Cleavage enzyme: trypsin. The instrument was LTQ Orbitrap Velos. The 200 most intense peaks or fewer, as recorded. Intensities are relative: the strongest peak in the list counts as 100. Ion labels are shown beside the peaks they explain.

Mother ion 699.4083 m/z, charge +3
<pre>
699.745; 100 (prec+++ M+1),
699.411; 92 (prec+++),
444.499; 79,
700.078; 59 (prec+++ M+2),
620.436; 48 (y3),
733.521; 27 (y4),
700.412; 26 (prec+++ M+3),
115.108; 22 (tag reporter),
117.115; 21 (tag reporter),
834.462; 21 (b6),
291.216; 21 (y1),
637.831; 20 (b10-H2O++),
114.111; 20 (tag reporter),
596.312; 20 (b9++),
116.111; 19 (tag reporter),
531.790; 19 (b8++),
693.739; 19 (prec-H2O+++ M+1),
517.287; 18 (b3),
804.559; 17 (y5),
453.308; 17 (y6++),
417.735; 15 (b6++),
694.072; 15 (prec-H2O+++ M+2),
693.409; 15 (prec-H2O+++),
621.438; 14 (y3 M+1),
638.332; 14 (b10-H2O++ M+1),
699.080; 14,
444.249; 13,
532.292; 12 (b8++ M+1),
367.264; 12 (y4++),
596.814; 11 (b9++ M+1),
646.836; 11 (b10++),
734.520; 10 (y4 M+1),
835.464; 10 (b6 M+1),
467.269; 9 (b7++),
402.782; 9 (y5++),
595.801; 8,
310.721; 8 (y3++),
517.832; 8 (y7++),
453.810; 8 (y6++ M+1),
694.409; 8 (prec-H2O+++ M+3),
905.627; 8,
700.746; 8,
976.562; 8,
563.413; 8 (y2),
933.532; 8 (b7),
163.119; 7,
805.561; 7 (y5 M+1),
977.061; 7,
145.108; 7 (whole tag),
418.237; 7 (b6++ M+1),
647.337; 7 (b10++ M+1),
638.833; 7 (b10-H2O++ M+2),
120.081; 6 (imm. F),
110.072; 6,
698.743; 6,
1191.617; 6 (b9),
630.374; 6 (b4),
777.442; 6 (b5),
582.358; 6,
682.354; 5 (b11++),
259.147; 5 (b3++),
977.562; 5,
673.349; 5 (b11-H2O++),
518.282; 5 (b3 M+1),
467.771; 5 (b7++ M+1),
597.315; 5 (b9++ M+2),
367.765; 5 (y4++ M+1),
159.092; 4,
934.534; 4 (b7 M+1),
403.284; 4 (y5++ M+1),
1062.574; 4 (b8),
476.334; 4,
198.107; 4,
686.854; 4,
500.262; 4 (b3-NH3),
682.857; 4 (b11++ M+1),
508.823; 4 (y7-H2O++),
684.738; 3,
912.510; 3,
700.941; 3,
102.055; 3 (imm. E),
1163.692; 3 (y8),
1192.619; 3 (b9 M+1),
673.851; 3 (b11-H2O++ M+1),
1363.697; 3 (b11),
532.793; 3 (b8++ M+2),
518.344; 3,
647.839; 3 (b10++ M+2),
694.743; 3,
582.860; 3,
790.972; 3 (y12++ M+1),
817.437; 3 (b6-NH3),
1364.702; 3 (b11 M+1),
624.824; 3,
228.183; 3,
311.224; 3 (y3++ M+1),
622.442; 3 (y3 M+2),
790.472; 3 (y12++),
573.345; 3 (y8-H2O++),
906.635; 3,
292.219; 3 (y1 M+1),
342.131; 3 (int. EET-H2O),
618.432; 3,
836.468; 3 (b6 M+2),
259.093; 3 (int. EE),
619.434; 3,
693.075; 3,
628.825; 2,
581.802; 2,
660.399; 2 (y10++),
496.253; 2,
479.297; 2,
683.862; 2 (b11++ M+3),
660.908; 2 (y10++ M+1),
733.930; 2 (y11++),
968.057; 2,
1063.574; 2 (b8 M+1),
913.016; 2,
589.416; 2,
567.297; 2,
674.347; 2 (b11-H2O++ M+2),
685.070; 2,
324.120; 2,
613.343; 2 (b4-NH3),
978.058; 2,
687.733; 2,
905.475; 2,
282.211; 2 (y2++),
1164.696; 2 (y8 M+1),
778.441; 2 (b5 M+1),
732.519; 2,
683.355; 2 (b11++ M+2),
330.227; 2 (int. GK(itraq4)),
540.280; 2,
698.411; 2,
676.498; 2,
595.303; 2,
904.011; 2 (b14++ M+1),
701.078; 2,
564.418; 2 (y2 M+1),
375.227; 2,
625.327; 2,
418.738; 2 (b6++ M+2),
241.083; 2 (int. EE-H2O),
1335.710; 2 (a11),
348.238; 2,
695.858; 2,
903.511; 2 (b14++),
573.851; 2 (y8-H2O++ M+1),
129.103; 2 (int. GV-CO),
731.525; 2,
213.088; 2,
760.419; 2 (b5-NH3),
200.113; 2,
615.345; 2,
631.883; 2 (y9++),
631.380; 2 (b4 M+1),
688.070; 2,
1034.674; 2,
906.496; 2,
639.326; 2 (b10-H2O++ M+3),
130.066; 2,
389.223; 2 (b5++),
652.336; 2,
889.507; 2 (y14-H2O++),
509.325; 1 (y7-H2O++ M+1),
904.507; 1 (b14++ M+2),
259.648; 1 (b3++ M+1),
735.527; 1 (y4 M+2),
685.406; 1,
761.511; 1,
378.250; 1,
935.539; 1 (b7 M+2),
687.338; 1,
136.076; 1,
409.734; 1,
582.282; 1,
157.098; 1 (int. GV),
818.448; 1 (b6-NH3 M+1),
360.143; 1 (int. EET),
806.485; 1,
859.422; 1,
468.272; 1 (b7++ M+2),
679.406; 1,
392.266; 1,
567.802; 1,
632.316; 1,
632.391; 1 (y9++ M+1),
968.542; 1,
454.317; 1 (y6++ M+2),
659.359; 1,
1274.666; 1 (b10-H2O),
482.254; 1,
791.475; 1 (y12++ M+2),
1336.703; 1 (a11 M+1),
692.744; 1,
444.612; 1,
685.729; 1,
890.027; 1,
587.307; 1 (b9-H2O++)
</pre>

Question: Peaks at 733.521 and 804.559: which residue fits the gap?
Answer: The spacing of 71.038 matches alanine (A), whose residue mass is 71.037.

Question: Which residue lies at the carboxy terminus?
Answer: It is lysine (K).

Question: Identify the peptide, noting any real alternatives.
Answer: (itraq4)-RTDIFGVEETAIGK(itraq4)K(itraq4) 99%

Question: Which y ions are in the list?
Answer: y1, y2, y3, y4, y5, y6, y7, y8, y9, y10, y11 and y12.

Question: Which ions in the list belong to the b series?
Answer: b3, b4, b5, b6, b7, b8, b9, b10, b11 and b14.

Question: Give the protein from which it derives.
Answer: Splicing factor 3A subunit 1 (SF3A1, Q15459), residues 473 to 487.